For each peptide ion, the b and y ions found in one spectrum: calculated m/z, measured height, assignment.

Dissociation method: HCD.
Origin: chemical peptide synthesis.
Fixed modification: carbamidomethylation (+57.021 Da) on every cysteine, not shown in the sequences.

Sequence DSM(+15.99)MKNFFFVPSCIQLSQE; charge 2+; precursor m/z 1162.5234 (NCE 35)
148.060 69 y1, 276.119 422 y2, 350.102 999 b3, 363.151 498 y3, 476.235 264 y4
481.142 235 b4, 582.746 72 b9++, 604.294 300 y5, 609.237 129 b5, 632.280 41 b10++
717.378 51 y6, 723.280 361 b6, 870.348 263 b7, 1017.417 245 b8, 1061.493 597 y9
1061.494 597 y17++, 1160.562 64 y10, 1164.485 187 b9, 1263.554 367 b10

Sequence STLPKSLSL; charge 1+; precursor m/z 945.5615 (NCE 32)
189.087 21 b2, 219.134 37 y2, 399.224 32 b4, 527.319 41 b5, 547.345 69 y5
614.351 208 b6, 644.398 999 y6, 727.435 170 b7, 757.482 77 y7, 814.467 57 b8

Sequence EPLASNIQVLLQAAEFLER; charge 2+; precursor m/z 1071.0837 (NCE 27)
175.119 113 y1, 227.103 27 b2, 304.162 86 y2, 340.187 36 b3, 411.224 114 b4
417.246 126 y3, 498.256 74 b5, 564.314 206 y4, 612.299 114 b6, 693.357 184 y5
725.383 152 b7, 764.394 252 y6, 835.431 576 y7, 853.441 114 b8, 952.510 93 b9
963.489 595 y8, 1006.562 34 y18++, 1065.594 73 b10, 1076.573 659 y9, 1189.658 999 y10
1288.726 657 y11, 1416.785 999 y12, 1529.869 283 y13, 1643.911 220 y14, 1730.944 341 y15
1801.981 152 y16

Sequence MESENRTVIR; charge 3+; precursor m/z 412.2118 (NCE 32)
175.119 335 y1, 261.090 55 b2, 288.203 57 y2, 322.714 17 y5++, 348.122 10 b3
379.735 305 y6++, 387.271 47 y3, 444.257 60 y7++, 487.773 999 y8++, 552.294 946 y9++

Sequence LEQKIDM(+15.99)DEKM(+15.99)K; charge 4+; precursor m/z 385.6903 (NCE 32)
147.113 690 y1, 211.625 116 y3++, 243.134 561 b2, 276.147 872 y4++, 294.148 999 y2
333.660 287 y5++, 364.203 44 b6++, 371.193 59 b3, 390.523 51 y9+++, 407.178 433 y6++
416.204 224 b10+++, 422.243 526 y3, 464.691 647 y7++, 495.234 40 b8++, 499.287 167 b4
551.286 707 y4, 559.755 38 b9++, 585.281 376 y9++, 666.313 764 y5, 813.348 184 y6
928.375 149 y7, 1041.459 56 y8

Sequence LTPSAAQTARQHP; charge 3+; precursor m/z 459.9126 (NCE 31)
116.071 416 y1, 215.139 296 b2, 253.130 55 y2, 419.220 52 y7++, 454.738 155 y8++
490.257 187 y9++, 533.773 999 y10++, 537.289 36 y4, 582.299 577 y11++, 608.326 57 y5
632.823 34 y12++, 709.374 127 y6, 837.433 109 y7, 908.470 93 y8, 979.507 55 y9
1066.539 104 y10

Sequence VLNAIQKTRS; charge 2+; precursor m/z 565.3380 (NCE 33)
106.050 5 y1, 213.160 413 b2, 262.151 60 y2, 310.180 17 y5++, 327.203 342 b3
363.199 181 y3, 366.722 85 y6++, 398.240 297 b4, 402.240 222 y7++, 459.262 698 y8++
491.294 249 y4, 511.324 46 b5, 512.817 94 b9++, 515.804 601 y9++, 619.352 782 y5
639.382 15 b6, 732.436 564 y6, 803.473 404 y7, 868.525 13 b8, 917.516 999 y8
1030.600 77 y9

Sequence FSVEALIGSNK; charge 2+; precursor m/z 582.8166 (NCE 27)
147.113 161 y1, 235.108 598 b2, 261.156 107 y2, 334.176 69 b3, 348.188 111 y3
405.209 600 y4, 463.219 168 b4, 465.766 139 y9++, 518.293 578 y5, 534.256 89 b5
631.377 477 y6, 647.340 111 b6, 702.414 720 y7, 831.457 999 y8, 930.525 618 y9
1017.557 352 y10

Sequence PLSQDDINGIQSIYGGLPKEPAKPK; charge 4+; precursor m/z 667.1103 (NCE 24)
147.113 10 y1, 211.144 22 b2, 244.166 88 y2, 298.176 12 b3, 372.261 6 y3
426.235 20 b4, 447.774 32 y8++, 466.610 13 y13+++, 495.621 9 y14+++, 532.827 9 y10++
538.307 96 y15+++, 540.350 41 y5, 541.262 36 b5, 561.338 122 y11++, 576.001 26 y16+++
595.009 12 y17+++, 633.023 42 y18+++, 642.869 432 y12++, 656.289 194 b6, 699.411 165 y13++
742.927 619 y14++, 769.373 129 b7, 806.956 999 y15++, 863.499 43 y16++, 883.416 46 b8
892.009 91 y17++, 894.541 50 y8, 940.437 295 b9, 949.031 62 y18++, 1053.521 57 b10
1268.612 8 b12, 1284.731 9 y12

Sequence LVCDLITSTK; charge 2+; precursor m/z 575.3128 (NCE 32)
147.113 40 y1, 213.160 290 b2, 248.160 52 y2, 335.193 128 y3, 373.190 48 b3
436.240 326 y4, 469.237 156 y8++, 488.217 44 b4, 518.771 45 y9++, 549.324 161 y5
601.301 20 b5, 662.408 167 y6, 714.385 3 b6, 777.435 253 y7, 815.433 2 b7
902.465 8 b8, 937.466 999 y8, 1036.534 106 y9

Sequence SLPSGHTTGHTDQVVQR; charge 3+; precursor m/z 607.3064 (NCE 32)
175.119 61 y1, 201.123 142 b2, 298.176 7 b3, 303.178 40 y2, 315.190 6 y5++
402.246 94 y3, 423.227 18 y7++, 491.757 26 y8++, 501.314 70 y4, 520.268 32 y9++
570.791 37 y10++, 596.273 11 b12++, 621.315 131 y11++, 629.373 184 y5, 660.302 8 b13++
689.845 99 y12++, 709.837 45 b14++, 718.355 182 y13++, 744.400 143 y6, 761.871 301 y14++
810.398 999 y15++, 845.448 175 y7, 982.506 44 y8, 1039.528 82 y9, 1140.576 79 y10
1241.623 78 y11

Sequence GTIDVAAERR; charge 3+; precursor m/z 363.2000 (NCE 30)
159.076 95 b2, 166.114 98 y2++, 175.119 169 y1, 230.635 3 y3++, 266.154 30 y4++
301.672 127 y5++, 331.220 79 y2, 351.206 838 y6++, 387.187 2 b4, 408.720 999 y7++
460.263 17 y3, 465.262 567 y8++, 515.786 8 y9++, 531.300 40 y4, 602.337 71 y5
701.405 12 y6, 816.432 19 y7